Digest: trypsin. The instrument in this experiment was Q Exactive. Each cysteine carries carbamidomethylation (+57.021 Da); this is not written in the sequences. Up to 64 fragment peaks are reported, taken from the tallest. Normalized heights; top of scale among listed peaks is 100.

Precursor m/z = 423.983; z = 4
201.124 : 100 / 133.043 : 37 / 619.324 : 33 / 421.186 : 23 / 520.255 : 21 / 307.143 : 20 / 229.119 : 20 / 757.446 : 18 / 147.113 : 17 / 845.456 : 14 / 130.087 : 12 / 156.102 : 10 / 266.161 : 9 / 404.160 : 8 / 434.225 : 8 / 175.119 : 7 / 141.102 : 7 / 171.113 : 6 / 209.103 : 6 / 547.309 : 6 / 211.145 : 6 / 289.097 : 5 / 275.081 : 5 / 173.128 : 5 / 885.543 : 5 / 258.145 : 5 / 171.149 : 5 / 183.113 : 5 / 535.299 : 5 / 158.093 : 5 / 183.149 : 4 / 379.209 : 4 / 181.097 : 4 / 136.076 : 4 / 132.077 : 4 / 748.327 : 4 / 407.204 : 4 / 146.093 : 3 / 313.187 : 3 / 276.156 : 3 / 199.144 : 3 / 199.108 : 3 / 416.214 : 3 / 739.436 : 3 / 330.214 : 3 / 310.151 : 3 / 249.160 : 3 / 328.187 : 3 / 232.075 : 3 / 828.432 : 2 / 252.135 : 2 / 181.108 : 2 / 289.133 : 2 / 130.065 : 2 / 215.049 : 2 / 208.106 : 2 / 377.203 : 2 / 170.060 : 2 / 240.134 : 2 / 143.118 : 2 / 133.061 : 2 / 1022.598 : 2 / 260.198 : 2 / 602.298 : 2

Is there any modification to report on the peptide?
None to report.

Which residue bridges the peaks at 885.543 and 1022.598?
The distance between the peaks is 137.055, which fits the residue mass of histidine (H), 137.059.

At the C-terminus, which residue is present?
K = lysine.

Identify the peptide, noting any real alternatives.
1. IGACPTAHKPLLGTEK [high]

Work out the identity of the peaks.
147.11 is y1 | 276.16 is y2 | 377.20 is y3 | 434.23 is y4 | 547.31 is y5 | 757.45 is y7 | 885.54 is y8 | 1022.60 is y9 | 171.11 is b2 | 130.09 is y1-NH3 | 258.15 is y2-H2O | 416.21 is y4-H2O | 209.10 is y4-NH3^2 | 739.44 is y7-H2O | 143.12 is a2 | 133.04 is immonium C(cam)
Probably mixed in: DIVVNCK (2+), giving 229.12 is b2 | 307.14 is y2 | 328.19 is b3 | 421.19 is y3 | 520.26 is y4 | 619.32 is y5